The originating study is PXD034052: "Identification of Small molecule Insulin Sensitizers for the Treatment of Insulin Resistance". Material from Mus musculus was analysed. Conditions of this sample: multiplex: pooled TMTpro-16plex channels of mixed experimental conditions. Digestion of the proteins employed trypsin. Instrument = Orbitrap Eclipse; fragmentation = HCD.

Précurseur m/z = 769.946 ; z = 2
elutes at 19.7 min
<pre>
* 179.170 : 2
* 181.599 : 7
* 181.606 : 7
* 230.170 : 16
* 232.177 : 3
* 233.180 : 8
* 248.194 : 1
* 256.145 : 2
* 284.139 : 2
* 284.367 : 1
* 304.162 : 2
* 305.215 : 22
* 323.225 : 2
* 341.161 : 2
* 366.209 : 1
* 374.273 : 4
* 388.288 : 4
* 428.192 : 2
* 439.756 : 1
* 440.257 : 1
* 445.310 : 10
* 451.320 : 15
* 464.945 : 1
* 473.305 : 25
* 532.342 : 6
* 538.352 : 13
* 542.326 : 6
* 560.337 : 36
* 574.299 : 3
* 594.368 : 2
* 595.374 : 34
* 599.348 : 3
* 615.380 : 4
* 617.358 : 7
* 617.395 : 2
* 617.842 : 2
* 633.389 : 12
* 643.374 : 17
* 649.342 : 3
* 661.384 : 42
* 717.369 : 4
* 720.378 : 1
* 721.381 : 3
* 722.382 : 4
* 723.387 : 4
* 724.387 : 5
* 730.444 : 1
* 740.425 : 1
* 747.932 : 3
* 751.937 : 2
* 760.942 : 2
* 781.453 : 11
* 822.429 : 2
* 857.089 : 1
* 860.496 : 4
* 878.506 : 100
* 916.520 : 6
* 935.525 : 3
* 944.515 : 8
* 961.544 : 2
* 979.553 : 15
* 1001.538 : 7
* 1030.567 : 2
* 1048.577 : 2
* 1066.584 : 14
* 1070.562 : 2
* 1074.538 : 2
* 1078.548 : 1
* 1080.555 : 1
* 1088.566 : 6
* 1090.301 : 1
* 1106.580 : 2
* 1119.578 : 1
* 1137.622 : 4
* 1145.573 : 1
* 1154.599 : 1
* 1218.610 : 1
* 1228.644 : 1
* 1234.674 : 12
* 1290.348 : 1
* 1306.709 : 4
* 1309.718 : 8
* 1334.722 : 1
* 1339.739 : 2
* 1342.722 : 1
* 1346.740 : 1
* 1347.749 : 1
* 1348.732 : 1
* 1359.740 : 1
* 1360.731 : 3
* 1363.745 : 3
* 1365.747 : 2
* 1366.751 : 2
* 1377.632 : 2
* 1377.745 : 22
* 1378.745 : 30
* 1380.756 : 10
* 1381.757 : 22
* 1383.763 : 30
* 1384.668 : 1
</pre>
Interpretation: (tmtpro)-PASTPWGSK(tmtpro) - 0.99
Modifications: a TMTpro tag on the N-terminus and a TMTpro tag on K9; Calculated monoisotopic mass: 1537.8750 Da; Share of listed intensity explained: 60%; Cleavages seen: 8 of 8; Residues whose order the peaks leave open: none
Peak assignments:
256.145	internal PW-CO
284.139	internal PW
305.215	whole tag
341.161	internal PWG
374.273	a1
428.192	internal PWGS
439.756	y5++
440.257	y5++ isotope
445.310	a2
451.320	y1
473.305	b2
532.342	a3
538.352	y2
542.326	b3-H2O
560.337	b3
595.374	y3
633.389	a4
643.374	b4-H2O
661.384	b4
740.425	b5-H2O
760.942	precursor-H2O++
781.453	y4
860.496	y5-H2O
878.506	y5
916.520	a6
944.515	b6
961.544	y6-H2O
979.553	y6
1001.538	b7
1048.577	y7-H2O
1066.584	y7
1070.562	b8-H2O
1088.566	b8
1137.622	y8